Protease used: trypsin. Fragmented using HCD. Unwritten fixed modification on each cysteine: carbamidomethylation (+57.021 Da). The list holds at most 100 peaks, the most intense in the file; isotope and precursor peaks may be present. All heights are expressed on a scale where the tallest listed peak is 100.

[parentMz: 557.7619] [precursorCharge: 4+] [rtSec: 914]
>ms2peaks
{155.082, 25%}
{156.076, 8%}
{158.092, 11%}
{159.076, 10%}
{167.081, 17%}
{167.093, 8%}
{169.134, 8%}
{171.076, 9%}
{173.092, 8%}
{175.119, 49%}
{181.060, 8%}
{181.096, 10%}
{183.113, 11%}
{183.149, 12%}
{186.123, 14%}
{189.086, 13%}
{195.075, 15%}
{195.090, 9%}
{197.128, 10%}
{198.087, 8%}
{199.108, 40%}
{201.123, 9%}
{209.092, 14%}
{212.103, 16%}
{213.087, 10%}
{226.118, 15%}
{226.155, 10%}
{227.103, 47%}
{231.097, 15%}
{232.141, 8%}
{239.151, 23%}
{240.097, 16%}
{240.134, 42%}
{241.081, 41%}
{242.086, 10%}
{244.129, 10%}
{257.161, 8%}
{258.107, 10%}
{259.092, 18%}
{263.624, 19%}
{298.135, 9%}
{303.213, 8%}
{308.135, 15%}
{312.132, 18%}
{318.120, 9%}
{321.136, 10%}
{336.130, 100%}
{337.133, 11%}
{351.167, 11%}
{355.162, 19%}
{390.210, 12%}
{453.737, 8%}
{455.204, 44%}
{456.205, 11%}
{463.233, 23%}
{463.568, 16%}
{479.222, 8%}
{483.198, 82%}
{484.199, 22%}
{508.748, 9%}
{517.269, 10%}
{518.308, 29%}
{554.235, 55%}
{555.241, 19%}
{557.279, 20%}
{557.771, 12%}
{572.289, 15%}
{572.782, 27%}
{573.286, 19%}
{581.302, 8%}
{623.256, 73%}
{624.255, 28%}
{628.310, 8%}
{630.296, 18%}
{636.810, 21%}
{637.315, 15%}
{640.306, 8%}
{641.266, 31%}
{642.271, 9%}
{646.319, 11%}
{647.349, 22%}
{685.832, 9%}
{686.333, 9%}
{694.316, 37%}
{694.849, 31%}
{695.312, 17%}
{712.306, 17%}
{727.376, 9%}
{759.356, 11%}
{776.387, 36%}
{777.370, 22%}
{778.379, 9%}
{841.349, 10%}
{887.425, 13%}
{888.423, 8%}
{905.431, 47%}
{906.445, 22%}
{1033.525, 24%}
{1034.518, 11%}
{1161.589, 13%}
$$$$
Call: [Gln->pyro-Glu]-QSHFASAEPEQKEEESQRK
Estimated probability: 0.99
PTMs: cyclisation to pyroglutamate on the N-terminus | Elemental formula: C93H142N28O36 | Precursor error: +1.9 ppm | Bonds covered: 13 of 18 | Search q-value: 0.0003 | Order taken from the database: Q1-H3, P9-E10, S16-Q17, R18-K19
Annotation:
mz,ion
159.076,int AS
171.076,a2
181.060,b2-H2O
199.108,int EP-CO
209.092,int EP-H2O
227.103,int EP
231.097,int EE-CO
240.097,int EQ-H2O
241.081,int EE-H2O
242.086,int EE-H2O isotope
257.161,int QK
258.107,int EQ
259.092,int EE
303.213,y2
308.135,a3
312.132,b6-H2O 2+
318.120,b3-H2O
321.136,b6 2+
336.130,b3
337.133,b3 isotope
355.162,int PEQ
455.204,a4
456.205,a4 isotope
463.233,y11 3+
463.568,y11 3+ isotope
483.198,b4
484.199,b4 isotope
508.748,y8-NH3 2+
517.269,y8 2+
518.308,y4
554.235,b5
555.241,b5 isotope
572.289,y9-H2O 2+
572.782,y9-NH3 2+
573.286,y9-NH3 2+ isotope
581.302,y9 2+
623.256,b6-H2O
624.255,b6-H2O isotope
636.810,y10-H2O 2+
637.315,y10-H2O 2+ isotope
641.266,b6
642.271,b6 isotope
647.349,y5
685.832,y11-NH3 2+
686.333,y11-NH3 2+ isotope
712.306,b7
759.356,y6-NH3
776.387,y6
841.349,b8
887.425,y7-H2O
888.423,y7-H2O isotope
905.431,y7
1033.525,y8
1161.589,y9